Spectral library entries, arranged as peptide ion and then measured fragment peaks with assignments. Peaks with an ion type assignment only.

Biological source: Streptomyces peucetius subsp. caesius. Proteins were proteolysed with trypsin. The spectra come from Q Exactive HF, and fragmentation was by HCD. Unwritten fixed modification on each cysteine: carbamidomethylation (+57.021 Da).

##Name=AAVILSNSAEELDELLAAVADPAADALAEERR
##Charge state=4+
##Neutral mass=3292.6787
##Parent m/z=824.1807
    227.176[2] = internal IL
    229.119[4] = internal LD
    242.150[20] = b(3)
    245.077[9] = internal DE
    256.166[3] = internal LAA
    298.213[2] = internal LLA
    327.241[6] = a(4)
    331.220[7] = y(2)
    355.161[4] = internal ADPA
    355.234[17] = b(4)
    358.160[5] = internal ELD
    369.251[3] = internal LLAA
    422.736[10] = y(7)++
    440.325[4] = a(5)
    460.265[3] = y(3)
    468.319[8] = b(5)
    487.201[2] = internal EELD
    555.353[3] = b(6)
    591.302[3] = y(11)-NH3++
    599.813[100] = y(11)++
    657.333[8] = y(12)++
    692.846[13] = y(13)++
    742.380[17] = y(14)++
    756.417[2] = b(8)
    777.898[28] = y(15)++
    813.417[30] = y(16)++
    827.437[4] = y(7)-NH3
    844.462[9] = y(7)
    869.958[11] = y(17)++
    926.491[2] = y(18)++
    942.451[2] = y(8)-NH3
    956.503[3] = b(10)
    1048.544[2] = y(20)++
    1068.536[2] = b(11)-NH3
    1085.548[7] = b(11)
    1181.600[3] = b(12)-NH3
    1198.620[9] = b(12)
    1296.625[2] = b(13)-NH3
    1442.687[5] = b(14)
$$$$
Reliability: very high

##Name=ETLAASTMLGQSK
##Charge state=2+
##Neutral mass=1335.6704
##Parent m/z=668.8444
    102.056[12] = a(1)
    129.103[32] = y(1)-H2O
    131.081[20] = internal AS-CO
    143.082[10] = internal AA
    147.113[18] = y(1)
    159.077[19] = internal AS
    185.129[21] = internal LA
    187.145[15] = internal TL-CO
    203.103[18] = a(2)
    213.087[84] = b(2)-H2O
    215.139[15] = internal TL
    216.098[25] = internal QS
    216.136[10] = y(2)-H2O
    231.098[32] = b(2)
    234.145[32] = y(2)
    302.117[11] = internal STM-H2O
    320.126[13] = internal STM
    326.172[100] = b(3)-H2O
    344.185[29] = b(3)
    345.182[12] = y(3)-NH3
    362.203[14] = y(3)
    397.211[41] = b(4)-H2O
    419.226[62] = y(4)
    468.246[20] = b(5)-H2O
    532.313[50] = y(5)
    663.347[28] = y(6)
    764.395[28] = y(7)
    851.429[93] = y(8)
    922.476[74] = y(9)
    993.500[49] = y(10)
    1106.587[18] = y(11)
$$$$
Reliability: very high

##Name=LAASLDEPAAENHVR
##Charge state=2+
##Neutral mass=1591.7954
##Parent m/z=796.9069
    157.133[15] = a(2)
    159.077[8] = internal AS
    173.129[4] = internal SL-CO
    175.119[8] = y(1)
    185.129[33] = b(2)
    201.124[7] = internal SL
    212.103[5] = internal AAS-H2O
    230.114[4] = internal AAS
    245.077[4] = internal DE
    256.166[8] = b(3)
    274.188[5] = y(2)
    315.201[4] = a(4)
    316.152[9] = internal SLD
    325.188[14] = b(4)-H2O
    343.199[5] = b(4)
    358.161[4] = internal LDE
    387.188[5] = internal ASLD
    411.247[10] = y(3)
    447.232[5] = y(8)++
    525.290[12] = y(4)
    569.263[6] = y(10)++
    654.331[8] = y(5)
    725.378[7] = y(6)
    779.378[4] = y(7)-NH3
    876.431[8] = y(8)-NH3
    893.458[100] = y(8)
    1004.493[8] = y(9)-H2O
    1005.472[4] = y(9)-NH3
    1022.500[20] = y(9)
    1120.484[5] = y(10)-NH3
    1137.531[36] = y(10)
    1250.604[11] = y(11)
    1337.631[10] = y(12)
    1408.667[5] = y(13)
$$$$
Reliability: very high

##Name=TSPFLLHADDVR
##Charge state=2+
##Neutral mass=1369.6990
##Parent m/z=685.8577
    110.072[10] = H immonium
    120.081[9] = F immonium
    158.092[4] = y(1)-NH3
    161.092[8] = a(2)
    175.119[25] = y(1)
    217.134[23] = internal PF-CO
    245.128[28] = internal PF
    251.151[3] = internal LH
    257.162[4] = y(2)-NH3
    268.129[8] = b(3)-H2O
    274.187[100] = y(2)
    356.672[4] = y(6)++
    358.212[22] = internal PFL
    389.214[10] = y(3)
    433.203[4] = b(4)
    439.157[10] = internal HADD
    543.292[4] = y(9)++
    575.277[18] = y(5)
    591.815[12] = y(10)++
    608.356[4] = internal PFLLH
    712.338[50] = y(6)
    825.422[32] = y(7)
    938.502[15] = y(8)
    1085.565[5] = y(9)
    1182.616[8] = y(10)
$$$$
Reliability: very high

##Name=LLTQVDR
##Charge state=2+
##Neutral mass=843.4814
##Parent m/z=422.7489
    72.081[16] = V immonium
    74.061[3] = T immonium
    84.045[4] = Q-NH3 immonium
    86.097[100] = L/I immonium
    101.071[4] = Q immonium
    175.119[18] = y(1)
    199.181[33] = a(2)
    227.176[9] = b(2)
    230.114[6] = internal TQ
    357.201[3] = y(6)-H2O++
    389.212[7] = y(3)
    500.245[2] = y(4)-NH3
    517.276[7] = y(4)
    618.320[19] = y(5)
$$$$
Reliability: high